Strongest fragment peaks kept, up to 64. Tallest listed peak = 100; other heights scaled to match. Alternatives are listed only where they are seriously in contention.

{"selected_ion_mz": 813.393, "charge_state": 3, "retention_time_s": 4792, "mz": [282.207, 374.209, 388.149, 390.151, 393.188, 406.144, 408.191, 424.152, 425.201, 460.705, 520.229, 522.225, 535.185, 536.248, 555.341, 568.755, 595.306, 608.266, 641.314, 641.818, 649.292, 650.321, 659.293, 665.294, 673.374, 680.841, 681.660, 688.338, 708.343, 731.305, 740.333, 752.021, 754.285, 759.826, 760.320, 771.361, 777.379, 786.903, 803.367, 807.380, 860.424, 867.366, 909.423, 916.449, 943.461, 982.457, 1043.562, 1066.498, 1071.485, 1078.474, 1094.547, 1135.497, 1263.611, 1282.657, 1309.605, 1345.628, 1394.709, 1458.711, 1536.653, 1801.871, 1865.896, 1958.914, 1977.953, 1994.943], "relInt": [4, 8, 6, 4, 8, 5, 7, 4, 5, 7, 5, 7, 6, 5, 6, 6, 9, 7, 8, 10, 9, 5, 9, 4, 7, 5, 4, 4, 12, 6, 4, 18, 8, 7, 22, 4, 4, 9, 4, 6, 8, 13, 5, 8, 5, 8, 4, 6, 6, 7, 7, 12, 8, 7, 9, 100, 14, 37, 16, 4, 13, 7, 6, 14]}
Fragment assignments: 374.209 is internal M[Oxidation]IL, 393.188 is y3, 406.144 is internal EFM[Oxidation]-H2O, 408.191 is internal FM[Oxidation]I, 424.152 is internal EFM[Oxidation], 460.705 is y7²⁺, 522.225 is y4, 659.293 is y5, 708.343 is y18³⁺, 752.021 is y19³⁺, 807.380 is precursor-H2O³⁺, 867.366 is b7, 1078.474 is y9, 1135.497 is y10, 1345.628 is y12, 1394.709 is y13-CH4SO, 1458.711 is y13, 1865.896 is y16, 1994.943 is y17
Interpretation: LAMQEFM[Oxidation]ILPIGASNFHEAM[Oxidation]R (medium); LAM[Oxidation]QEFMILPIGASNFHEAM[Oxidation]R (very low)
Precursor neutral mass: 2437.157 Da

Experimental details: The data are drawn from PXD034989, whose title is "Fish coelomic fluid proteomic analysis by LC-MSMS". The peptides come from proteins digested with trypsin. The instrument was timsTOF Pro.